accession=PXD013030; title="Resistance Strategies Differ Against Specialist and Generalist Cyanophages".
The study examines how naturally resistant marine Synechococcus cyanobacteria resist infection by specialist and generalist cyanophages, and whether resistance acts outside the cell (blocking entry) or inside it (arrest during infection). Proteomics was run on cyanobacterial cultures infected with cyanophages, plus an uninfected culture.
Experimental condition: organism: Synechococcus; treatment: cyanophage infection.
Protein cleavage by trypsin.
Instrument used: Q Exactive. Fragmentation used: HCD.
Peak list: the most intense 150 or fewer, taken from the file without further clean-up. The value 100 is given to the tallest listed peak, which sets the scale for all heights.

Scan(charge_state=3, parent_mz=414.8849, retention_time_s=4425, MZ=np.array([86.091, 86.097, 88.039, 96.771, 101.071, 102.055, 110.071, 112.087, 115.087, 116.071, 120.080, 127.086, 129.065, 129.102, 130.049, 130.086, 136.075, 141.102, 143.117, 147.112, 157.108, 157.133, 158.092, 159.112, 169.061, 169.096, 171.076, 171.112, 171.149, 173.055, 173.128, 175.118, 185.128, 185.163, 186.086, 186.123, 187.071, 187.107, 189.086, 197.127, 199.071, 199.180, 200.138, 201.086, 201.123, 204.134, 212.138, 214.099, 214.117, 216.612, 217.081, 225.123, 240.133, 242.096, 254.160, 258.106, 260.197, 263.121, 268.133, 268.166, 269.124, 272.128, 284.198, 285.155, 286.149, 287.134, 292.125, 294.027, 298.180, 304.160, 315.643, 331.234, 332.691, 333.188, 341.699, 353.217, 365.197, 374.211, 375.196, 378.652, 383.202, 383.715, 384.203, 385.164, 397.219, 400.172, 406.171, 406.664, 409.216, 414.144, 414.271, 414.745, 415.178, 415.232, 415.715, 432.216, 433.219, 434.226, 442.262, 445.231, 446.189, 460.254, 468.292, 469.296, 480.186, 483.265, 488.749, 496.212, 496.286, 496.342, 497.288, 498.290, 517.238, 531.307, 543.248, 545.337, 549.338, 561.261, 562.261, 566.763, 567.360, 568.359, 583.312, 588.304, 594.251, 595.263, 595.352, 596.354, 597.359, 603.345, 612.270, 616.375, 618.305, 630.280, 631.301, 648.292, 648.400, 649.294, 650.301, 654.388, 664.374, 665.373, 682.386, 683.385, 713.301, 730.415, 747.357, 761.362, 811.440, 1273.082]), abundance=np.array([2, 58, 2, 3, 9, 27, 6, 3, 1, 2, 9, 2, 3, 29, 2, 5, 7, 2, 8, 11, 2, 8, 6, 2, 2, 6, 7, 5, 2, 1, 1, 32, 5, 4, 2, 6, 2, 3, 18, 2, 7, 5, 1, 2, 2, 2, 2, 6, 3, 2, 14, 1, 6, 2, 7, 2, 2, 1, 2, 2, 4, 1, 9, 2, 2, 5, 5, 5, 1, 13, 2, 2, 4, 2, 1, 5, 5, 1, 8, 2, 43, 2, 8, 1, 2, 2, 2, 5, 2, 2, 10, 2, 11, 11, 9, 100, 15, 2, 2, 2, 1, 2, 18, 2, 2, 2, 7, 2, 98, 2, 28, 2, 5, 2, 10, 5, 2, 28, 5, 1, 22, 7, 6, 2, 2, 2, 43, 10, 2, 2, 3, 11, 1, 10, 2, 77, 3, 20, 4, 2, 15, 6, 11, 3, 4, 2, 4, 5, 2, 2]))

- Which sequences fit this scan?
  {"RPELVSEGAER": "99%"}

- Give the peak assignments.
  immonium L/I = 86.097, int. GA-28 = 101.071, immonium E = 102.055, immonium R-17 = 112.087, int. GA = 129.065, y1-18 = 157.108, y1-17 = 158.092, int. VS-28 = 159.112, int. EG-18 = 169.061, int. VS-18 = 169.096, y1 = 175.118, int. EG = 187.071, int. VS = 187.107, int. SE-28 = 189.086, int. SE-18 = 199.071, int. AE = 201.086, y4^2+ = 216.612, int. SE = 217.081, b4-17^2+ = 240.133, b2 = 254.160, int. EGA = 258.106, y5-18^2+ = 272.128, y2-18 = 286.149, y2-17 = 287.134, b5^2+ = 298.180, y2 = 304.160, y6-18^2+ = 315.643, b6-18^2+ = 332.691, b6^2+ = 341.699, y3 = 375.196, b3 = 383.202, b3 M+1 = 384.203, y4 = 432.216, y4 M+1 = 433.219, y4 M+2 = 434.226, a4 = 468.292, a4 M+1 = 469.296, b4 = 496.286, b4 M+1 = 497.288, b4 M+2 = 498.290, y5-18 = 543.248, y5 = 561.261, y5 M+1 = 562.261, a5 = 567.360, a5 M+1 = 568.359, b5 = 595.352, b5 M+1 = 596.354, b5 M+2 = 597.359, y6-18 = 630.280, y6 = 648.292, y6 M+1 = 649.294, y6 M+2 = 650.301, a6 = 654.388, b6-18 = 664.374, b6-18 M+1 = 665.373, b6 = 682.386, b6 M+1 = 683.385, y7 = 747.357